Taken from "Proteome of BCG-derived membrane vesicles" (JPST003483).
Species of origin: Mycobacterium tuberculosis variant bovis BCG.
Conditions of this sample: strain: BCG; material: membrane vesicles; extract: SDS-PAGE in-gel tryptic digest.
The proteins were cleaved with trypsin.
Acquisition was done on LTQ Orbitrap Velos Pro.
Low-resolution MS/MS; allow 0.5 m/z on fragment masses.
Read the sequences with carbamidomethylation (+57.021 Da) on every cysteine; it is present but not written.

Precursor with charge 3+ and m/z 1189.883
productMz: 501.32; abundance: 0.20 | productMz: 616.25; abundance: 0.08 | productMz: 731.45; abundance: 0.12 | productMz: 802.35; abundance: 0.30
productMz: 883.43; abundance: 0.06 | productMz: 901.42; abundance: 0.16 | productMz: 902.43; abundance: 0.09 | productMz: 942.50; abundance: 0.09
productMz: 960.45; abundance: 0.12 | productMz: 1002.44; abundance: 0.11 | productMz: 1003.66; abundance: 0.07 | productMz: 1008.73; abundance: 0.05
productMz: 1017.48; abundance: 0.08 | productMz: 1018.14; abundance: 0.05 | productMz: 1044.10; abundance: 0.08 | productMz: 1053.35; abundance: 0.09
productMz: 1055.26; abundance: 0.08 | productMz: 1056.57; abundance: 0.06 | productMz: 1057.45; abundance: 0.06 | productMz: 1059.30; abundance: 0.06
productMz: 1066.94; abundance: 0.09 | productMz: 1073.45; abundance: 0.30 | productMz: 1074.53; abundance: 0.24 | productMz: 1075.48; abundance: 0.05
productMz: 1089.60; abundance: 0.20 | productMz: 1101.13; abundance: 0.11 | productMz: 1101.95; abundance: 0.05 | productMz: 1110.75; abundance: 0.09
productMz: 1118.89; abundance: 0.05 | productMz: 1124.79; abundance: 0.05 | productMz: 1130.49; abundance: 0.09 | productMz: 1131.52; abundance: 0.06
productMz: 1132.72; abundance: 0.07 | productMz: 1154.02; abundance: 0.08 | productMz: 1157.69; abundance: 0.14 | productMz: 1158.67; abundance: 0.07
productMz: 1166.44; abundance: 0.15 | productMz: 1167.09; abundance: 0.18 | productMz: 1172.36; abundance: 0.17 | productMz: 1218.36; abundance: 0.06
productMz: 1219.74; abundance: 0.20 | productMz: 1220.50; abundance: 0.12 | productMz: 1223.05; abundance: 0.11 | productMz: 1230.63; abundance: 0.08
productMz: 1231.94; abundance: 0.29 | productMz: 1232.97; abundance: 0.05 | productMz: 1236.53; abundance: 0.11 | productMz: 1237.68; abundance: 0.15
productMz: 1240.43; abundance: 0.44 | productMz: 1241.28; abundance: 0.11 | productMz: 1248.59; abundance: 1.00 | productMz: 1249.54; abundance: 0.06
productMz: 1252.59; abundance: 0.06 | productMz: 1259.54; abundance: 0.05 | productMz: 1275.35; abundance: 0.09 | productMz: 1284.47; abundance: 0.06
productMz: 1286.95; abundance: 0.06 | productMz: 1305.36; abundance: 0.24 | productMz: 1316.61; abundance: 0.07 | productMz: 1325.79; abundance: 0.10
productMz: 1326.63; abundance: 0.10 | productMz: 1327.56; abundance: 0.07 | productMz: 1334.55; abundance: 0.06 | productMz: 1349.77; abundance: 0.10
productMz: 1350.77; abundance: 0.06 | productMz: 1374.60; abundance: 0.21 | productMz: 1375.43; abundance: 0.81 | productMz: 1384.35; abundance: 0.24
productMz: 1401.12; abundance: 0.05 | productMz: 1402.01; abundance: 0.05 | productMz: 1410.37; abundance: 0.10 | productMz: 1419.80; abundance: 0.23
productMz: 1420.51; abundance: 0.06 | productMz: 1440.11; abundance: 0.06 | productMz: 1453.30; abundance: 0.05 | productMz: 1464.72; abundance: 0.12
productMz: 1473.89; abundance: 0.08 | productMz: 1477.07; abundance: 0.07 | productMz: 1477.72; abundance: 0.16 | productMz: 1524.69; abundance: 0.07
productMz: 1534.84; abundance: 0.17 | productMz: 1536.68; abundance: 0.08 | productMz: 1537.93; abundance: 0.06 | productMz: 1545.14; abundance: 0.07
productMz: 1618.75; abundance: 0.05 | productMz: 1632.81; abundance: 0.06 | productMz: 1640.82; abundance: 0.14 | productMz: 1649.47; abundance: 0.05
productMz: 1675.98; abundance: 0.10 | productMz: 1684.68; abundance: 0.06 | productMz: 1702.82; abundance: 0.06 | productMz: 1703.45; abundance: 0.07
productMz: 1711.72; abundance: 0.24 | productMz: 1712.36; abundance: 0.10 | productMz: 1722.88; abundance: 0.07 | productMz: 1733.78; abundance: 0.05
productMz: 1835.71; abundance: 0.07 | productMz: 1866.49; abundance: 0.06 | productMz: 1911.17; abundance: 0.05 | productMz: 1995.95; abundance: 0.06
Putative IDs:
#1 TAFCGPPTQIGPVM[+15.9949]GTTNWADIFSTVADDPDAAK, 0.99
PTMs: oxidation on M14
Intensity explained: 38%
Cleavages seen: 18 of 33
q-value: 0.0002
From protein: ABC transporter ATP-binding/permease protein Rv1747 (Rv1747, O65934)
Position in protein: 531-564
Protein's organism: Mycobacterium tuberculosis
Observed mass: 3566.627 Da
Order taken from the database: A2-Q9, P12-V13, G15-T17, N18-A20, A27-D28, P30-A32
Identified fragments: 501.32: y5; 616.25: y6; 802.35: y8; 901.42: y9; 1002.44: y10; 1089.60: y11; 1236.53: y12; 1349.77: y13; 1464.72: y14; 1835.71: y17; 1219.74: y23²⁺; 1733.78: y33²⁺; 960.45: b9; 1073.45: b10; 1130.49: b11; 1326.63: b13; 1473.89: b14; 1166.44: b22²⁺; 1240.43: b23²⁺; 1675.98: b32²⁺; 1711.72: b33²⁺; 883.43: y9-H2O; 942.50: b9-H2O; 1101.13: b21-H2O²⁺; 1157.69: b22-H2O²⁺; 1374.60: b26-H2O²⁺; 731.45: y7 or b7; 1410.37: b27-H2O²⁺ or y27-H2O²⁺; 902.43: y9 M+1; 1074.53: b10 M+1; 1131.52: b11 M+1; 1327.56: b13 M+1; 1350.77: y13 M+1